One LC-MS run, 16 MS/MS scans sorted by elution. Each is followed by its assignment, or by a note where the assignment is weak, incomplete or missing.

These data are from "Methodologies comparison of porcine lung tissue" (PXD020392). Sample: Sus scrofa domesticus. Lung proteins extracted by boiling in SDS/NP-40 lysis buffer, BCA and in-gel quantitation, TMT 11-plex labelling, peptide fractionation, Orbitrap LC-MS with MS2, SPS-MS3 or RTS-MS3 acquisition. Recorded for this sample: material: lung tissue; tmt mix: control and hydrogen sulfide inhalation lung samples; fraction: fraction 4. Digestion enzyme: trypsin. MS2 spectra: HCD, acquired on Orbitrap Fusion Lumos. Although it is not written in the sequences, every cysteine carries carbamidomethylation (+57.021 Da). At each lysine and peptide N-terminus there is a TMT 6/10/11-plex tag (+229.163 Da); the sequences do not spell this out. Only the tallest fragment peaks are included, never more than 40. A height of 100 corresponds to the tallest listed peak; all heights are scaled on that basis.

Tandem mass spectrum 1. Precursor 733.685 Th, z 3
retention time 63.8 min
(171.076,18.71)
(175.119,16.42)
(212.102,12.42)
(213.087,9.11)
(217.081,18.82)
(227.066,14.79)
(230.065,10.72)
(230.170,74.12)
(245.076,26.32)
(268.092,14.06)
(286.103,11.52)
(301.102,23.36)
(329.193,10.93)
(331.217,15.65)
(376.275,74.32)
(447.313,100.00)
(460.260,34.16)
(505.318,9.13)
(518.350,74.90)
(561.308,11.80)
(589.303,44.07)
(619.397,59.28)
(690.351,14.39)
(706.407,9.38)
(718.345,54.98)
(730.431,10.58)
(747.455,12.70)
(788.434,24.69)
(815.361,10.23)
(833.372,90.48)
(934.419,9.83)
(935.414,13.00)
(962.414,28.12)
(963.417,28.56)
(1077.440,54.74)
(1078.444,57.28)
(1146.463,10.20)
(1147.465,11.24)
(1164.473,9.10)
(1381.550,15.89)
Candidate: TEEEDEDSTDAQTAAK with an M+1 precursor, probability 0.99
Explained intensity: 83%
Bonds covered: 13 of 15
Order not fixed by the main ion series: T9-A11
Peak assignments: y1 +K 376.28, y2 +A 447.31, y3 +A 518.35, y4 +T 619.40, y5 +Q 747.46, y9++ 561.31, y15++ 934.42, b1 +T 331.22, b2 +E 460.26, b3 +E 589.30, b4 +E 718.35, b5 +D 833.37, b6 +E 962.41, b7 +D 1077.44, b8 +S 1164.47, y5-NH3 730.43, b5-H2O 815.36, b8-H2O 1146.46, a4 690.35, TD internal 217.08, ED-H2O internal 227.07, ED internal 245.08, cleaved tag 230.17, b6 13C 963.42, b7 13C 1078.44, b8-H2O 13C 1147.47

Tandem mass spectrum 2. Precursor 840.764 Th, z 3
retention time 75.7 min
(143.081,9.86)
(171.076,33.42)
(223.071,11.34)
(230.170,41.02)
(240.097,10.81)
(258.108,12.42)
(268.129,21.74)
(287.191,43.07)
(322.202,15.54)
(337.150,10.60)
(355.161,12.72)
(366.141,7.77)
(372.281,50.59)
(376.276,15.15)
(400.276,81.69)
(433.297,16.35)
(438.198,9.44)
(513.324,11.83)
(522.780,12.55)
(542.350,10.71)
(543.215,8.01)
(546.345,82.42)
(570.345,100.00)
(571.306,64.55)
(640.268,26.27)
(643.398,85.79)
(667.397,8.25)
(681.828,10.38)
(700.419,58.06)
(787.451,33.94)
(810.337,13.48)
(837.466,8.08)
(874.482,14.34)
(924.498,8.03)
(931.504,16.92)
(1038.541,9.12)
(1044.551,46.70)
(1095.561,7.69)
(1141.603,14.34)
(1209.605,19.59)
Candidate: GLP[Oxidation]GPP[Oxidation]GSNGNP[Oxidation]GPP[Oxidation]GSSGPP[Oxidation]GK, probability 0.75
Peak assignments: y1 +K 376.28, y2 +G 433.30, y3 +P[Oxidation] 546.35, y4 +P 643.40, y4++ 322.20, y5 +G 700.42, y6 +S 787.45, y7 +S 874.48, y8 +G 931.50, y9 +P[Oxidation] 1044.55, y9++ 522.78, y10 +P 1141.60, y10++ 571.31, b1 +G 287.19, b2 +L 400.28, b3 +P[Oxidation] 513.32, b4 +G 570.35, b5 +P 667.40, b7 +P[Oxidation]G 837.47, b8 +S 924.50, b9 +N 1038.54, b10 +G 1095.56, b11 +N 1209.61, a2 372.28, a4 542.35, P[Oxidation]G-CO internal 143.08, P[Oxidation]G internal 171.08, P[Oxidation]GS-H2O internal 240.10, P[Oxidation]GS internal 258.11, P[Oxidation]GP internal 268.13, PP[Oxidation]GS internal 355.16, P[Oxidation]GPP[Oxidation]G internal 438.20, P[Oxidation]GSNGN internal 543.22, cleaved tag 230.17

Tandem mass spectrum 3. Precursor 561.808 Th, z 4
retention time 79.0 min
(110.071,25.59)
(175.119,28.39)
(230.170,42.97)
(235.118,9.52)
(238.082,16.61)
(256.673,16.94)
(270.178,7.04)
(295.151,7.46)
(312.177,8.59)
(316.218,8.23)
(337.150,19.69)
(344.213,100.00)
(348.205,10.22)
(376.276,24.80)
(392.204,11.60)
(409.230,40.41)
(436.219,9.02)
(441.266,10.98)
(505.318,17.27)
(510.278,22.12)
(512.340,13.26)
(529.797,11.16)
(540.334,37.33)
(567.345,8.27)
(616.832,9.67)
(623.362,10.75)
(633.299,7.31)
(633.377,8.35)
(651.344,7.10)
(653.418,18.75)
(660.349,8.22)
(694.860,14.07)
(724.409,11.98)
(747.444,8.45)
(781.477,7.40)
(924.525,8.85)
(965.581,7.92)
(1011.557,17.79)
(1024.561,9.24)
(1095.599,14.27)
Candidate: NPVLQQDAHSSITITPHR with an M+1 precursor, probability 0.99
Explained intensity: 74%
Bonds covered: 15 of 17
Order not fixed by the main ion series: Q6-D7, S11-I12
Peak assignments: y1 +R 175.12, y2 +H 312.18, y3 +P 409.23, y4 +T 510.28, y5 +I 623.36, y6 +T 724.41, y8 +SI 924.53, y9 +S 1011.56, b1 +N 344.21, b2 +P 441.27, b3 +V 540.33, b4 +L 653.42, b5 +Q 781.48, b7 +QD 1024.56, b8 +A 1095.60, b9++ +H 616.83, b10++ +S 660.35, y2-NH3 295.15, y3-NH3 392.20, b10-H2O++ 651.34, b11-H2O++ 694.86, a1 316.22, a3 512.34, PH internal 235.12, immonium H 110.07, cleaved tag 230.17

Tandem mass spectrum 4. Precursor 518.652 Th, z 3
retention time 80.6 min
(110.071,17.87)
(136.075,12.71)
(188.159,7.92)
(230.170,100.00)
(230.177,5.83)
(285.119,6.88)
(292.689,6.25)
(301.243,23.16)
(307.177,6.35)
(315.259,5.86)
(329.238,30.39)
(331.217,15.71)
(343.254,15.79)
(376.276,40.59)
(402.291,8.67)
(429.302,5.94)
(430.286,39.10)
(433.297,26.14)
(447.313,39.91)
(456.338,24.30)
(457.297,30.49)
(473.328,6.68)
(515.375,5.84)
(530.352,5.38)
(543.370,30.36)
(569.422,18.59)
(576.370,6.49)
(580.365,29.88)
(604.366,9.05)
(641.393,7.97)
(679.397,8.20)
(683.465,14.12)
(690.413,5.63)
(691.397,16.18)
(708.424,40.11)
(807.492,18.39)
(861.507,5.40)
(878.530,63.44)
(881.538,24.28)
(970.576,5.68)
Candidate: ILLNTEGHAK, probability 0.99
Explained intensity: 43%
Bonds covered: 8 of 9
Order not fixed by the main ion series: T5-E6
Peak assignments: y1 +K 376.28, y2 +A 447.31, y3++ +H 292.69, y4 +G 641.39, b1 +I 343.25, b2 +L 456.34, b3 +L 569.42, b4 +N 683.47, b7 +TEG 970.58, y2-H2O 429.30, y2-NH3 430.29, a1 315.26, immonium H 110.07, cleaved tag 230.17

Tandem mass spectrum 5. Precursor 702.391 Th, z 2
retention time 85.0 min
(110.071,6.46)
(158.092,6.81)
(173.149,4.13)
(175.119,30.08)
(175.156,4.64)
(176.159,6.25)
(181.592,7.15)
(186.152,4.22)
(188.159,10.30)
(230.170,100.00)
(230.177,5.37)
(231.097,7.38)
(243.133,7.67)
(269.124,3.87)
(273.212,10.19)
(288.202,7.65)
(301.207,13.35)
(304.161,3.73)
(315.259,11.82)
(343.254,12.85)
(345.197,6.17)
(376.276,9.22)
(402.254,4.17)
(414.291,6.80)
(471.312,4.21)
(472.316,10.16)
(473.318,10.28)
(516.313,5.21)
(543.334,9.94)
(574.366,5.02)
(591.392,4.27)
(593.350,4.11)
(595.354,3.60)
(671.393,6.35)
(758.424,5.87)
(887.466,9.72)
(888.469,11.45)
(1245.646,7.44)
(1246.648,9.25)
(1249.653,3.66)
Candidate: ALEQSEVLER with an M+1 precursor, probability 0.99
Explained intensity: 55%
Bonds covered: 8 of 9
Order not fixed by the main ion series: V7-L8
Peak assignments: y1 +R 175.12, y2 +E 304.16, y4 +VL 516.31, b1 +A 301.21, b2 +L 414.29, b3 +E 543.33, b4 +Q 671.39, b5 +S 758.42, b6 +E 887.47, y1-NH3 158.09, a1 273.21, cleaved tag 230.17, b6 13C 888.47

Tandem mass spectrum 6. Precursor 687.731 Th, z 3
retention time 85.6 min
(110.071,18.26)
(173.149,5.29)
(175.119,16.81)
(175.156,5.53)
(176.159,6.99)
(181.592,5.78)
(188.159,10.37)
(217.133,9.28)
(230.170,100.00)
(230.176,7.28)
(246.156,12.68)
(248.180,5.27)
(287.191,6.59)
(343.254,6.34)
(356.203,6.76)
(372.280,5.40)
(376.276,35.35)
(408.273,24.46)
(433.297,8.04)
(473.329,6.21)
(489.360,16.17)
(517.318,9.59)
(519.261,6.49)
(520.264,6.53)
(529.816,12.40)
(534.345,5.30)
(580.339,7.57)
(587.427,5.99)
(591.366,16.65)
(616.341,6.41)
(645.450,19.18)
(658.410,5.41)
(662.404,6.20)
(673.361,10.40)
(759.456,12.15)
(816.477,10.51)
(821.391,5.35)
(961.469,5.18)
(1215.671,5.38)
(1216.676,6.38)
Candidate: KIDENENN[Deamidated]GVLK, probability 0.90; alternatively KIDENEN[Deamidated]NGVLK, probability 0.05
Explained intensity: 44%
Bonds covered: 6 of 11
Order not fixed by the main ion series: I2-D3, E4-N5, E6-N8, G9-V10
Peak assignments under the best match: y1 +K 376.28, y2 +L 489.36, y4 +GV 645.45, b1 +K 587.43, b3++ +ID 408.27, b5++ +EN 529.82, cleaved tag 230.17

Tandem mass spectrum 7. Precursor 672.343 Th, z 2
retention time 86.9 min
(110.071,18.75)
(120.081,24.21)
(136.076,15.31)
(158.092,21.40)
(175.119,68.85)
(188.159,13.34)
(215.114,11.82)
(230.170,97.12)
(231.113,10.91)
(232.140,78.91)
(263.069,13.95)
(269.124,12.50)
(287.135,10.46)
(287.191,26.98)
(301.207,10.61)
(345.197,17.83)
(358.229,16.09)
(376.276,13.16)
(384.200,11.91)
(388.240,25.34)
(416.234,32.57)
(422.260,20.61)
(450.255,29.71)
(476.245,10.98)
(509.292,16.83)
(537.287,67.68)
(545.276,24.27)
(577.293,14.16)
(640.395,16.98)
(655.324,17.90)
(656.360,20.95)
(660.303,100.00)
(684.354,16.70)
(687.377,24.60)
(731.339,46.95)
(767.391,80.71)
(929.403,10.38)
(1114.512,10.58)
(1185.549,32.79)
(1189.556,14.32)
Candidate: GYSFT[Dehydrated]TTAER, probability 0.90
Explained intensity: 48%
Bonds covered: 7 of 9
Order not fixed by the main ion series: T7-E9
Peak assignments: y1 +R 175.12, y4 +TAE 476.25, y5 +T 577.29, b1 +G 287.19, b2 +Y 450.26, b3 +S 537.29, b4 +F 684.35, b5 +T[Dehydrated] 767.39, y1-NH3 158.09, y2-NH3 287.14, a2 422.26, a3 509.29, a4 656.36, immonium F 120.08, immonium Y 136.08, cleaved tag 230.17

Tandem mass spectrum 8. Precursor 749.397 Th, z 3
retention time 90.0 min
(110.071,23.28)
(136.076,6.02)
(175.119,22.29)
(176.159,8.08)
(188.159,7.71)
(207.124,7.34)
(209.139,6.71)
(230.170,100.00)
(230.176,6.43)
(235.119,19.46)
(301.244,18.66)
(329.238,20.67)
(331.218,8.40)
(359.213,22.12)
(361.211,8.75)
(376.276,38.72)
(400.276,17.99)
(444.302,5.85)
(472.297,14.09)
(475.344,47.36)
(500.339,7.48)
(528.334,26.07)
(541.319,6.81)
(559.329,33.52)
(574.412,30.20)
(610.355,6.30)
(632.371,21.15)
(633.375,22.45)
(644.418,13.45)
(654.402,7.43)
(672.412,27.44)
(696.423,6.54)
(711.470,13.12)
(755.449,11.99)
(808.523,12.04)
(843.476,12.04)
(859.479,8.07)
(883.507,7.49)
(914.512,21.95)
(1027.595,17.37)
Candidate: EISIM[Oxidation]QQCDSPHVVK with an M+1 precursor, probability 0.98
Explained intensity: 62%
Bonds covered: 9 of 14
Order not fixed by the main ion series: M5-S10
Peak assignments: y1 +K 376.28, y2 +V 475.34, y3 +V 574.41, y4 +H 711.47, y5 +P 808.52, b1 +E 359.21, b2 +I 472.30, b3 +S 559.33, b4 +I 672.41, b3-H2O 541.32, b4-H2O 654.40, b5-CH4SO 755.45, b6-CH4SO 883.51, a1 331.22, a2 444.30, a4 644.42, PH-CO internal 207.12, PH internal 235.12, immonium H 110.07, cleaved tag 230.17

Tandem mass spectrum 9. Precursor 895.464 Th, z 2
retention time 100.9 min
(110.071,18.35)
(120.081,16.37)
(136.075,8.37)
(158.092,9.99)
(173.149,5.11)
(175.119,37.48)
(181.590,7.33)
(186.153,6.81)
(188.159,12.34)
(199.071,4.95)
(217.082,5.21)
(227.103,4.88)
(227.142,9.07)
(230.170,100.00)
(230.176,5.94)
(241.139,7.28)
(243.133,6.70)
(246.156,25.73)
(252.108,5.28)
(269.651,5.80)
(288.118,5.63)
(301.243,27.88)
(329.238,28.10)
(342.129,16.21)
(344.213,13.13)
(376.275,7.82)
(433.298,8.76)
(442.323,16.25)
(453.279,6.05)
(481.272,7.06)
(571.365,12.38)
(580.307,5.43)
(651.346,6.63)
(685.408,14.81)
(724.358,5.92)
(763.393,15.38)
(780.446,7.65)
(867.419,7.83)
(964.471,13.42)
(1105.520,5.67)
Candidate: VLENPEDTSSLEAR with an M+1 precursor, probability 0.99
Explained intensity: 57%
Bonds covered: 7 of 13
Order not fixed by the main ion series: P5-D7, T8-E12
Peak assignments: y1 +R 175.12, y2 +A 246.16, y7 763.39, b1 +V 329.24, b2 +L 442.32, b3 +E 571.37, b4 +N 685.41, y1-NH3 158.09, a1 301.24, PED internal 342.13, cleaved tag 230.17

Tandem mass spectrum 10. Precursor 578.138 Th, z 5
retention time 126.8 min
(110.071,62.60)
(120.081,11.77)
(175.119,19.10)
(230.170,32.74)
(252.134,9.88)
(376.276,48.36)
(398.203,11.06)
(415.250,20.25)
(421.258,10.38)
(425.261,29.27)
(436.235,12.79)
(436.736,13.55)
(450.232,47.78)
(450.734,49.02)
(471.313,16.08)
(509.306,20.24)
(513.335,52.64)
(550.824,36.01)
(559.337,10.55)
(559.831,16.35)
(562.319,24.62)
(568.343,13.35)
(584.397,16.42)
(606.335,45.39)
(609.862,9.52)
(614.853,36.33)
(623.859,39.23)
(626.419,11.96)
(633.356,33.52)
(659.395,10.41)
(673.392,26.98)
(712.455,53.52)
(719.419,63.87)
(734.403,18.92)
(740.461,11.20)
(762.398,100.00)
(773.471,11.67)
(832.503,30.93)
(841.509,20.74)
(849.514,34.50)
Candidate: GLAIQHPATQVLIGTDSITNLHK with an M+1 precursor, probability 0.99
Explained intensity: 51%
Bonds covered: 13 of 22
Order not fixed by the main ion series: G1-A3, P7-A8, L12-I18
Peak assignments: y1 +K 376.28, y2 +H 513.34, y3 +L 626.42, y4 +N 740.46, y5 +T 841.51, y5++ 421.26, b3 +GLA 471.31, b4 +I 584.40, b5 +Q 712.46, b6 +H 849.51, b6++ 425.26, b8++ +PA 509.31, b9++ +T 559.83, b10++ +Q 623.86, b11++ +V 673.39, b9-H2O++ 550.82, b10-H2O++ 614.85, PATQ internal 398.20, immonium H 110.07, cleaved tag 230.17

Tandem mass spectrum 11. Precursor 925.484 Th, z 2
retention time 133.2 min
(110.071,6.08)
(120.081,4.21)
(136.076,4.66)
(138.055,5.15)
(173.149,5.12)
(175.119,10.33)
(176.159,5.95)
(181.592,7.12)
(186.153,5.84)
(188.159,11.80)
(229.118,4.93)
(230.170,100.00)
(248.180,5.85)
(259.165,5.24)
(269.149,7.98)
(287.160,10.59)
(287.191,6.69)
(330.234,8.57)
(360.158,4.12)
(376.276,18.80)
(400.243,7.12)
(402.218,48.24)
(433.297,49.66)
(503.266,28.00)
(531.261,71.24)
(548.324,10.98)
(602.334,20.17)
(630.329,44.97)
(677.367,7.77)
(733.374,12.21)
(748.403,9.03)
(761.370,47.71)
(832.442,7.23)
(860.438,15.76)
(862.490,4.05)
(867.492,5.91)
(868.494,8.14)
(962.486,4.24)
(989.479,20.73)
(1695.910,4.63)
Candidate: GDEVMVELAEN[Deamidated]GK, probability 0.99
Explained intensity: 79%
Bonds covered: 12 of 12
Order not fixed by the main ion series: none
Peak assignments: y1 +K 376.28, y2 +G 433.30, y3 +N[Deamidated] 548.32, y4 +E 677.37, y5 +A 748.40, b1 +G 287.19, b2 +D 402.22, b3 +E 531.26, b4 +V 630.33, b5 +M 761.37, b6 +V 860.44, b7 +E 989.48, a3 503.27, a4 602.33, a5 733.37, a6 832.44, EV internal 229.12, EVM internal 360.16, cleaved tag 230.17

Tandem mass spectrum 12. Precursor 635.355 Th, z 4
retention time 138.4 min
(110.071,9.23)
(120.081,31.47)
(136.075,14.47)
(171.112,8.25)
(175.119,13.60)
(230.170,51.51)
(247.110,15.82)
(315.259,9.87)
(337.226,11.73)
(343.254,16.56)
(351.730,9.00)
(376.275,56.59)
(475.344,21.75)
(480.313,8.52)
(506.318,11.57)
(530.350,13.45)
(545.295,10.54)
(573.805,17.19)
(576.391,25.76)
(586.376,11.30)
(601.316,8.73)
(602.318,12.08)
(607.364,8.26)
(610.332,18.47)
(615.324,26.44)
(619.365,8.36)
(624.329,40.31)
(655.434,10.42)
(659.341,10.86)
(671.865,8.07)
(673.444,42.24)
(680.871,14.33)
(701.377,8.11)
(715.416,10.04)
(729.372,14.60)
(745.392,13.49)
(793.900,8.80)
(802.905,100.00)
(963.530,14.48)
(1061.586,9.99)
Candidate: KDEEEGTIEDLFPTVK with an M+1 precursor, probability 0.99
Explained intensity: 66%
Bonds covered: 11 of 15
Order not fixed by the main ion series: K1-D2, L11-F12
Peak assignments: y1 +K 376.28, y2 +V 475.34, y3 +T 576.39, y4 +P 673.44, y4++ 337.23, b2++ +KD 351.73, b5++ +EEE 545.30, b6++ +G 573.81, b7++ +T 624.33, b8++ +I 680.87, b9++ +E 745.39, b10++ +D 802.91, y4-H2O 655.43, b7-H2O++ 615.32, b8-H2O++ 671.87, b10-H2O++ 793.90, immonium F 120.08, cleaved tag 230.17

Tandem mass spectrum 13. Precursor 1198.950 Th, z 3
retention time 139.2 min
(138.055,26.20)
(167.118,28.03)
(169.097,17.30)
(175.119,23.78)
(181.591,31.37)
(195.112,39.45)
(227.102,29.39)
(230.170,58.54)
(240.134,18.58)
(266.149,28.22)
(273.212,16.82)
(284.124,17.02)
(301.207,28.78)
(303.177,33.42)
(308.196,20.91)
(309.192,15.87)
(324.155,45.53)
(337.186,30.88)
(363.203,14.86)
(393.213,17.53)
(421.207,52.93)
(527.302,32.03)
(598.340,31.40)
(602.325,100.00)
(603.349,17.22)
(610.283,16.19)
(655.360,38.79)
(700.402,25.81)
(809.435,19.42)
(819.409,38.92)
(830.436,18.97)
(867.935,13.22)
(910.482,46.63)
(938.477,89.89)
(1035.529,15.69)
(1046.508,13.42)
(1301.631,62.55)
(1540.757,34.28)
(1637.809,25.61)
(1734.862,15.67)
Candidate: APEAGPGEPPPEPPLPPPPPAAPSASELDLGEQR with an M+1 precursor, probability 0.90
Explained intensity: 88%
Bonds covered: 16 of 33
Order not fixed by the main ion series: P2-E3, P6-G7, P10-P17, P20-A22, P23-A25, S26-E27, L28-D29, L30-E32
Peak assignments: y1 +R 175.12, y2 +Q 303.18, y5 +LGE 602.33, y7 +LD 830.44, y9 +SE 1046.51, y12 +PSA 1301.63, y15 +PAA 1540.76, y16 +P 1637.81, y16++ 819.41, y17 +P 1734.86, y17++ 867.94, b1 +A 301.21, b3 +PE 527.30, b4 +A 598.34, b5 +G 655.36, b7 +PG 809.44, b8 +E 938.48, b9 +P 1035.53, a1 273.21, a8 910.48, PP-CO internal 167.12, PA internal 169.10, PP internal 195.11, PE internal 227.10, PAA internal 240.13, PPA internal 266.15, PGE internal 284.12, PPL internal 308.20, EPP internal 324.16, PPAA internal 337.19, PPPA internal 363.20, EPPP internal 421.21, cleaved tag 230.17

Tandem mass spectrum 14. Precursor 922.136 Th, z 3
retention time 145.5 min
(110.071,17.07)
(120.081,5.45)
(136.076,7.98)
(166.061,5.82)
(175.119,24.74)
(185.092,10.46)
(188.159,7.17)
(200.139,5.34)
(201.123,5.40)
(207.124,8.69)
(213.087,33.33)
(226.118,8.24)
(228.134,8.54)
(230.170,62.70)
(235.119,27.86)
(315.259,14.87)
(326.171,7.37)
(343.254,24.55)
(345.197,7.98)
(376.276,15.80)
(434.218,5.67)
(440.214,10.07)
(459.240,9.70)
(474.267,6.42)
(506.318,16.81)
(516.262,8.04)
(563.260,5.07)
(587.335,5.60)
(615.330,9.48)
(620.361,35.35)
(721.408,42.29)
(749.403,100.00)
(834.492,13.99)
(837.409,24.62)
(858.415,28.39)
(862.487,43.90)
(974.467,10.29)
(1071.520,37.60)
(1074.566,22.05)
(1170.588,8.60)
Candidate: IYNEIPDINLDVPHSYSM[Oxidation]LER with an M+1 precursor, probability 0.75; alternatively IYNEIPDINLDVP[Oxidation]HSYSMLER with an M+1 precursor, probability 0.15
Peak assignments under the best match: y1 +R 175.12, b1 +I 343.25, b2 +Y 506.32, b3 +N 620.36, b4 +E 749.40, b5 +I 862.49, b7 +PD 1074.57, y7-CH4SO 837.41, y8-CH4SO 974.47, y9-CH4SO 1071.52, y10-CH4SO 1170.59, a1 315.26, a4 721.41, a5 834.49, PD-CO internal 185.09, IN-CO internal 200.14, PH-CO internal 207.12, PD internal 213.09, IN internal 228.13, PH internal 235.12, IPD internal 326.17, PDIN internal 440.21, immonium H 110.07, immonium Y 136.08, cleaved tag 230.17

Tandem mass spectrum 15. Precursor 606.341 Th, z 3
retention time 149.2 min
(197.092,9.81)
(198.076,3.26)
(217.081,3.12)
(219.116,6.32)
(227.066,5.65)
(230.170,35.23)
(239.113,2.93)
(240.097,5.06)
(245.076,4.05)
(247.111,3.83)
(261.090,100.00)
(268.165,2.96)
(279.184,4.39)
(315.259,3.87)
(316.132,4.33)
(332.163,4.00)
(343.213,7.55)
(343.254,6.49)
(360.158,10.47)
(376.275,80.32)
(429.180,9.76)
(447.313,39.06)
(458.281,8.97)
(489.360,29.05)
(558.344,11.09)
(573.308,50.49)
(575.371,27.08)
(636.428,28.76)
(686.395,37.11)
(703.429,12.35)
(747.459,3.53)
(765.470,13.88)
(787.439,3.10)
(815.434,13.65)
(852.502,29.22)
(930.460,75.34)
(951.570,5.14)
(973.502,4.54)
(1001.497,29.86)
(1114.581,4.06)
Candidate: LN[Deamidated]DLEDALQQAK, probability 0.99
Explained intensity: 62%
Bonds covered: 11 of 11
Order not fixed by the main ion series: none
Peak assignments: y1 +K 376.28, y2 +A 447.31, y3 +Q 575.37, y4 +Q 703.43, b1 +L 343.25, b2 +N[Deamidated] 458.28, b3 +D 573.31, b4 +L 686.40, b5 +E 815.43, b6 +D 930.46, b7 +A 1001.50, b8 +L 1114.58, y3-NH3 558.34, a1 315.26, a5 787.44, a7 973.50, ED-CO internal 217.08, ED-H2O internal 227.07, ED internal 245.08, cleaved tag 230.17

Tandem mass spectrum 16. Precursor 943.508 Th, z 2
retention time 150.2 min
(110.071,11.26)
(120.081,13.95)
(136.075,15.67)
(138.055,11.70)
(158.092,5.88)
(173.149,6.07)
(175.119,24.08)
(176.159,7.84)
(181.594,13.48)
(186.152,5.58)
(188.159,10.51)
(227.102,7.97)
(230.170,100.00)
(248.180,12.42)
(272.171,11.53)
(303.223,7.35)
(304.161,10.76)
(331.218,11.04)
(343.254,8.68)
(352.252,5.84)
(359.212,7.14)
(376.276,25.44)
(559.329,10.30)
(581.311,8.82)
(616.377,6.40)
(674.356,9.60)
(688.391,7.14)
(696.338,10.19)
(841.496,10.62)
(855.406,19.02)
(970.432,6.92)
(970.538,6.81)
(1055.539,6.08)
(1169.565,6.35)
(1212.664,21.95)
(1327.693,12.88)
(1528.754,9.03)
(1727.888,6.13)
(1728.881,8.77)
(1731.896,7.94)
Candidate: TIDDLEETLASAK and a sodium ion in place of a proton (+21.982 Da), position not fixed by the fragments, probability 0.40
Peak assignments: y1 +K 376.28, y7 970.54, y9 +LE 1212.66, y10 +D 1327.69, b1 +T 331.22, b3 +ID 559.33, b4 +D 674.36, a1 303.22, cleaved tag 230.17